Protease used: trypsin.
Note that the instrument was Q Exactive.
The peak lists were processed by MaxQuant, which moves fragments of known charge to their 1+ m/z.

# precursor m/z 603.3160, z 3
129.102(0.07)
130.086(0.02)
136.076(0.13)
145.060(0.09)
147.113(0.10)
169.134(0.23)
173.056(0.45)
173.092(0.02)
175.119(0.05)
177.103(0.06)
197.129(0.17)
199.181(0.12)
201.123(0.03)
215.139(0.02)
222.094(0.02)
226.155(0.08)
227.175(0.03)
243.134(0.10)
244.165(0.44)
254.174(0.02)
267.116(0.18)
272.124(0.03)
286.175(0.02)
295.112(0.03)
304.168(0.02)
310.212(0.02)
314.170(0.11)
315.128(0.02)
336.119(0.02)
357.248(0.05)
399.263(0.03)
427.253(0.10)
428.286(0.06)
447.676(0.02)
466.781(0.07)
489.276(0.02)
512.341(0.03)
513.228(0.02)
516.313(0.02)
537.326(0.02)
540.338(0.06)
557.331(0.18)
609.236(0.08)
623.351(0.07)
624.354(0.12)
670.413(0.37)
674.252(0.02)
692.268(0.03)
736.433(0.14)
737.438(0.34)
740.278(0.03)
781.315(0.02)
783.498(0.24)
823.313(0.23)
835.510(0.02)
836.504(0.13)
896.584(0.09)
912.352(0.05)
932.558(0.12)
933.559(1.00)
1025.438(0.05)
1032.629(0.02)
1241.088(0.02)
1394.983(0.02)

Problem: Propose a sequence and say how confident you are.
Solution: MYGDAAMTALILEALPK
Assignment confidence: high

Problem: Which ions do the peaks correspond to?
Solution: {"y1-H2O": 129.102, "y1-NH3": 130.086, "imm Y": 136.076, "y1": 147.113, "y2-H2O": 226.155, "y2": 244.165, "a2": 267.116, "TAL internal": 286.175, "b2": 295.112, "LEA internal": 314.170, "GDAA internal": 315.128, "YGD internal": 336.119, "y3": 357.248, "TALI internal": 399.263, "ILEA internal": 427.253, "y4": 428.286, "y5": 557.331, "b6": 609.236, "y6": 670.413, "b7": 740.278, "y7": 783.498, "b8-H2O": 823.313, "y8": 896.584, "b9": 912.352, "b10": 1025.438}

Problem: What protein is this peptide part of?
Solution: Band 7 domain-containing protein (NEMVEDRAFT_v1g189130, A7SF43), residues 350 to 366.

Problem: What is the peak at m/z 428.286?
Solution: The ion at m/z 428.286 is y4, corresponding to the last 4 residues (ALPK), charge 1+.